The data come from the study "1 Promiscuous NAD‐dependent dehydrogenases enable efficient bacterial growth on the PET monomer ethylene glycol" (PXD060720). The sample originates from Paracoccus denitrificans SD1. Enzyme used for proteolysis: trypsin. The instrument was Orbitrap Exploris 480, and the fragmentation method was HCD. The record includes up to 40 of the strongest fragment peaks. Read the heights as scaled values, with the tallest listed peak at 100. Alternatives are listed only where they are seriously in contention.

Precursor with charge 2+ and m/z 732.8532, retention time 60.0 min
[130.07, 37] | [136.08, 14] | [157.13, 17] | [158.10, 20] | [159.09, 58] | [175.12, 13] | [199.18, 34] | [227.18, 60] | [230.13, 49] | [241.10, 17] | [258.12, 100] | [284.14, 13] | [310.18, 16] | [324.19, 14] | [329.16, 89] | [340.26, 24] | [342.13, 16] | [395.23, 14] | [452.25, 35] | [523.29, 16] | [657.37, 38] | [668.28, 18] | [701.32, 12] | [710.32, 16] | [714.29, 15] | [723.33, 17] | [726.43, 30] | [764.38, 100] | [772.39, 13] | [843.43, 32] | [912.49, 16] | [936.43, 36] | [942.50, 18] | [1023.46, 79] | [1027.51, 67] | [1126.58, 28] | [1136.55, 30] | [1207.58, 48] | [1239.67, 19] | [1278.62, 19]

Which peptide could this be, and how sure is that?
WAALSGDPEDIYK, near certain, 99%

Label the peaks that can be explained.
136.08 [immonium Y] | 159.09 [immonium W] | 230.13 [a2] | 258.12 [b2] | 310.18 [y2] | 329.16 [b3] | 342.13 [int(DPE)] | 764.38 [y6] | 936.43 [y8] | 1023.46 [y9] | 1136.55 [y10] | 1207.58 [y11] | 1278.62 [y12]

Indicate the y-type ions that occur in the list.
y2, y6, y8, y9, y10, y11 and y12.

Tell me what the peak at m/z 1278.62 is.
The m/z 1278.62 peak is y12, meaning the last 12 residues (AALSGDPEDIYK), charge 1+.